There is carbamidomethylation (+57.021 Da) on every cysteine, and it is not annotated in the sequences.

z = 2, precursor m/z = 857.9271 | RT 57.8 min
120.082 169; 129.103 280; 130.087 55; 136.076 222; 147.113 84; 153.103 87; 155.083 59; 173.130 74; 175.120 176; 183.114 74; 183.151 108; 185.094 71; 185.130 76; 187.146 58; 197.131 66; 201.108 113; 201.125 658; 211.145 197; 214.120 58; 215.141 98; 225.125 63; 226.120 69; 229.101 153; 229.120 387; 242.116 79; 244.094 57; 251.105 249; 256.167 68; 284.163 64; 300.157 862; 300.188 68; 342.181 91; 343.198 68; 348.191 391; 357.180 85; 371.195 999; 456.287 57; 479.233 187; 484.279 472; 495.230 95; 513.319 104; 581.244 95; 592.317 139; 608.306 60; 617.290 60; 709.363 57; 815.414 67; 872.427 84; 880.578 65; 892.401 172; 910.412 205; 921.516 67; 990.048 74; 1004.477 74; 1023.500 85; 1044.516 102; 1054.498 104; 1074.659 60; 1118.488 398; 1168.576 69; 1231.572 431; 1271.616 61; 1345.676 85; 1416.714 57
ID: DIAAILDMYTLM[+15.9949]SNK [fair]; else DIAAILDM[+15.9949]YTLMSNK [speculative]
Source protein: Tropomodulin-4 (TMOD4, Q9NZQ9)
Location: 130-144
Species: Homo sapiens
Ion assignments (best match):
- y1, 147.113
- y3, 348.191
- y4, 495.230
- y5, 608.306
- y6, 709.363
- y7, 872.427
- y9, 1118.488
- y10, 1231.572
- b2, 229.120
- b3, 300.157
- b4, 371.195
- b5, 484.279
- y1-H2O, 129.103
- y1-NH3, 130.087
- y9-CH4SO, 1054.498
- a2, 201.125
- a4, 343.198
- a5, 456.287
- internal IA, 185.130
- internal TL-CO, 187.146
- internal TL-H2O, 197.131
- internal TL, 215.141
- internal IAA, 256.167
- imm(Y), 136.076

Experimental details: The sample comes from Homo sapiens. Precursors were fragmented using HCD.